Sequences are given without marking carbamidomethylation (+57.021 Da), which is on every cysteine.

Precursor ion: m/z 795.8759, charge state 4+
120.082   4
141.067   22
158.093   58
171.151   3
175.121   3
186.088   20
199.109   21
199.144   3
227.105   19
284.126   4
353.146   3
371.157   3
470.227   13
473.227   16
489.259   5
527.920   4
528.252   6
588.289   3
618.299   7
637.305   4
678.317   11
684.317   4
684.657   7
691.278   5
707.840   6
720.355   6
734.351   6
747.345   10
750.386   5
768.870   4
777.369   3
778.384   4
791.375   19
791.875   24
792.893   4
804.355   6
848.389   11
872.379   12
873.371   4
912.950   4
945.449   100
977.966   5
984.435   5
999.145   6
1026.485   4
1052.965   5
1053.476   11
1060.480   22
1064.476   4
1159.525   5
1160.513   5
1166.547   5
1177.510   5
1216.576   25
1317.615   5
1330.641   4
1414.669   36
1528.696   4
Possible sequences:
- NAPEGSFFLLHACAHNPTGVDPTEEQWR - secure, 99%
Molecular formula: C140H202N40O44S
Theoretical neutral mass: 3179.4519 Da
Matched intensity: 70%
Cleavages seen: 15 of 27
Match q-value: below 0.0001
Neutral mass: 3179.474 Da
Peak assignments: {"immonium F": 120.082, "a2": 158.093, "y1": 175.121, "b2": 186.088, "int(PT)": 199.109, "int(PE)": 227.105, "int(PEG)": 284.126, "int(PEGS)": 371.157, "int(PTGVD)": 470.227, "y7^2": 473.227, "y3": 489.259, "y4": 618.299, "y12^2": 707.840, "y5": 747.345, "precursor-H2O^4": 791.375, "y6": 848.389, "y7": 945.449, "y17^2": 984.435, "y26^3": 999.145, "y18^2": 1052.965, "y18^2+i": 1053.476, "y8": 1060.480, "y9": 1159.525, "y10": 1216.576, "y11": 1317.615, "y12": 1414.669, "y13": 1528.696}

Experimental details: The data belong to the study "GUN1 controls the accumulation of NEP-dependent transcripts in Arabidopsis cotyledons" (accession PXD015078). Source organism: Arabidopsis thaliana. The digestion used trypsin. Instrument = Q Exactive.